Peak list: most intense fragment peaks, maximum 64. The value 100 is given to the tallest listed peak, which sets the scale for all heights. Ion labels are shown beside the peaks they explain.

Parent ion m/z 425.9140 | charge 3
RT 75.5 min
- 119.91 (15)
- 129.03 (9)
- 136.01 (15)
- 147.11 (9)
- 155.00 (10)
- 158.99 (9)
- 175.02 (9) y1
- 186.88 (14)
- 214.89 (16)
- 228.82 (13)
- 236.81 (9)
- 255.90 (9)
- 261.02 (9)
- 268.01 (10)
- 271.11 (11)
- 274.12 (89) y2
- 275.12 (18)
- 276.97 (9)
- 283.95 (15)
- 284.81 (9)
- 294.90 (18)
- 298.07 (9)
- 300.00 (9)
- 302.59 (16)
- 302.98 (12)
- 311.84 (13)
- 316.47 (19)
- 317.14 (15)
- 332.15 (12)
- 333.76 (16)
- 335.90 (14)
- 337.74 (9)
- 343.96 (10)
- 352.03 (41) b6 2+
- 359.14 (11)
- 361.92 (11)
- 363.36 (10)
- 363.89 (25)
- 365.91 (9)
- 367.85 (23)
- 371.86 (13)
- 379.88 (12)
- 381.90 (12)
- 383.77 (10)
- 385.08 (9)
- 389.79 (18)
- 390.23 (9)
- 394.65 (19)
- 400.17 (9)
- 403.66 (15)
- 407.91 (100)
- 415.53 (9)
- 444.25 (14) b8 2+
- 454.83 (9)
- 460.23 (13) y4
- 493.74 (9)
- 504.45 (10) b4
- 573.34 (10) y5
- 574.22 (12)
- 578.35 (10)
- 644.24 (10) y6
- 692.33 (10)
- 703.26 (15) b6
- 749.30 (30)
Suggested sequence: HRLPQALADVR
Assignment confidence: 0.99
Calculated monoisotopic mass: 1274.7208 Da | Mass error: -0.5 ppm | Explained intensity: 21% | Bonds covered: 7 of 10 | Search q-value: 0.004 | Measured neutral mass: 1274.720 Da | Residues the ladder does not order: H1-P4

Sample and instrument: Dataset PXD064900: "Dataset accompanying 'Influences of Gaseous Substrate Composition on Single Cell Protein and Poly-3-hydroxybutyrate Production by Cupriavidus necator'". Sample organism: Cupriavidus necator H16. Sample conditions: strain: H16 (ATCC 17699); material: cell pellet; medium: defined minimal medium DSM 55 modified. The digest was prepared with trypsin. Source instrument: Orbitrap Fusion Lumos. Expect fragment mass errors of up to 0.5 m/z.